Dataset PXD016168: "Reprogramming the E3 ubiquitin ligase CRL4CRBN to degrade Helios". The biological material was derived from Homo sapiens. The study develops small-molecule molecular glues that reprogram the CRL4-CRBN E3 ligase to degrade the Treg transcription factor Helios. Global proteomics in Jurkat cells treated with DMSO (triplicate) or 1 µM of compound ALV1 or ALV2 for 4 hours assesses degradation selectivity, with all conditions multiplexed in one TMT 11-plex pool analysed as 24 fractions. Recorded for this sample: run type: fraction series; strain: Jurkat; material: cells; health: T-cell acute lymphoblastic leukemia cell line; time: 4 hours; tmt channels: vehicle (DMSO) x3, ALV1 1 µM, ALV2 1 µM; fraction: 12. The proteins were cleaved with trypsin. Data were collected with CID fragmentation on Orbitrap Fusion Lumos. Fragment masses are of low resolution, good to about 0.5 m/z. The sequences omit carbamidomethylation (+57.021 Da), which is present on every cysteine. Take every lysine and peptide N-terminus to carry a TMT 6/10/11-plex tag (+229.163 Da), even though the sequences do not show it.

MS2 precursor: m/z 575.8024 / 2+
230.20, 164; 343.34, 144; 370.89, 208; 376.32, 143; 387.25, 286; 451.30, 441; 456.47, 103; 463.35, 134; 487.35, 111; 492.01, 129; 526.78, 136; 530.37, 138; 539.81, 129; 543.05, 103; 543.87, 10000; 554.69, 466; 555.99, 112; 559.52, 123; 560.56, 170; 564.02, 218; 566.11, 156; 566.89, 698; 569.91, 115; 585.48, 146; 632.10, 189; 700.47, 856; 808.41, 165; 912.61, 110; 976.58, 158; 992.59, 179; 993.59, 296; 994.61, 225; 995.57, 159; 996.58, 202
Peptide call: ILEDM(+15.99)ER
Confidence: 90%
Modifications: oxidation on M5; Theoretical neutral mass: 1149.5903 Da; Mass error: -0.0 ppm; Share of listed intensity explained: 13%; Cleavages seen: 2 of 6; Observed mass: 1149.590 Da
Ions assigned:
230.20, 164 <none>; 343.34, 144 <none>; 370.89, 208 <none>; 376.32, 143 <none>; 387.25, 286 <none>; 451.30, 441 <y3>; 456.47, 103 <none>; 463.35, 134 <none>; 487.35, 111 <none>; 492.01, 129 <none>; 526.78, 136 <none>; 530.37, 138 <none>; 539.81, 129 <none>; 543.05, 103 <none>; 543.87, 10000 <none>; 554.69, 466 <none>; 555.99, 112 <none>; 559.52, 123 <none>; 560.56, 170 <none>; 564.02, 218 <none>; 566.11, 156 <none>; 566.89, 698 <prec-H2O++>; 569.91, 115 <none>; 585.48, 146 <none>; 632.10, 189 <none>; 700.47, 856 <b4>; 808.41, 165 <none>; 912.61, 110 <none>; 976.58, 158 <b6>; 992.59, 179 <none>; 993.59, 296 <none>; 994.61, 225 <none>; 995.57, 159 <none>; 996.58, 202 <none>